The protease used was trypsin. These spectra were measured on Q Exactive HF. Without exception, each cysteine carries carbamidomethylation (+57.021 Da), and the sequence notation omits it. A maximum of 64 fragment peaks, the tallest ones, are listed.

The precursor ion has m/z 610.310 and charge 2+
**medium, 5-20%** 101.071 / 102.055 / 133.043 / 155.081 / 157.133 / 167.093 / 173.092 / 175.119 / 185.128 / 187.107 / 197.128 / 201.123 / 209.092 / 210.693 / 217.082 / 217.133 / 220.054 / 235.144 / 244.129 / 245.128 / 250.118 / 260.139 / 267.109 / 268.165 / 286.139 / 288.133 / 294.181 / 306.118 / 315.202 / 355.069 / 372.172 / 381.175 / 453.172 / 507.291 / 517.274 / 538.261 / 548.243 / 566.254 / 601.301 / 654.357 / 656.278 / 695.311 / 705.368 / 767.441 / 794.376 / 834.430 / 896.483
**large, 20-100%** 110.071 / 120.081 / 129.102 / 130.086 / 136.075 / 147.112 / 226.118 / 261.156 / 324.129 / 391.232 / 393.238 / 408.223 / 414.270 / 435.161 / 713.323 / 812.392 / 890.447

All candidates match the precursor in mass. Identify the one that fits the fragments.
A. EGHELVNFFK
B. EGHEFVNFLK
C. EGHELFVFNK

C. The b and y ions that match come to 9 for A, 6 for B and 13 for C.

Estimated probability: 0.99
Interpreted peaks:
102.06,a1
110.07,H immonium
120.08,F immonium
129.10,y1-H2O
130.09,y1-NH3
147.11,y1
244.13,y2-NH3
261.16,y2
267.11,int HE
306.12,b3-H2O
324.13,b3
408.22,y3
435.16,b4-H2O
453.17,b4
507.29,y4
517.27,y8++
538.26,a5
548.24,b5-H2O
566.25,b5
601.30,p-H2O++
654.36,y5
695.31,b6-H2O
713.32,b6
767.44,y6
794.38,b7-H2O
812.39,b7
896.48,y7